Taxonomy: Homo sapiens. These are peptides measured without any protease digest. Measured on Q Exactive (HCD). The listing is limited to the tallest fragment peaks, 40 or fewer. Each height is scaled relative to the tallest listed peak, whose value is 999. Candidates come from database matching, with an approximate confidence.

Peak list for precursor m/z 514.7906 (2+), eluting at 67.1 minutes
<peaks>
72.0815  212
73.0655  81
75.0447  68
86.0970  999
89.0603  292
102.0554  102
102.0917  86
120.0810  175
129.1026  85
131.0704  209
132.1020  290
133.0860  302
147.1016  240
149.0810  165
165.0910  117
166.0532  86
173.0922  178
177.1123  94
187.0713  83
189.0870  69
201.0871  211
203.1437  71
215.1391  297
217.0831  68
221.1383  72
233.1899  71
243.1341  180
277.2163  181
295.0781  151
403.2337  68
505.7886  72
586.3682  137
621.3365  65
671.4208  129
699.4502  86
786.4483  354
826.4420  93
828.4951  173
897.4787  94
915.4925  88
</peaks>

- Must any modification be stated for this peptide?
  None to report.

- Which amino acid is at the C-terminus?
  L/I = leucine or isoleucine.

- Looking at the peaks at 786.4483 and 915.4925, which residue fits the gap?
  Peak-to-peak difference 129.0442; matches glutamate (E), residue mass 129.0426.

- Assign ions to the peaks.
  132.1020 y1 +L | 671.4208 y6 | 786.4483 y7 +D | 915.4925 y8 +E | 243.1341 b2 +LE | 897.4787 b8 | 215.1391 a2 | 505.7886 prec-H2O 2+ | 72.0815 imm V | 86.0970 imm L/I | 102.0554 imm E

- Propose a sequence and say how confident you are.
  LEDGLNRVL
Conf.: 95%
Other contenders: -

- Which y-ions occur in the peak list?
  y1, y6, y7 and y8.

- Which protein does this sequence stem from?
  Tudor-interacting repair regulator protein (NUDT16L1, Q9BRJ7), residues 74 to 82.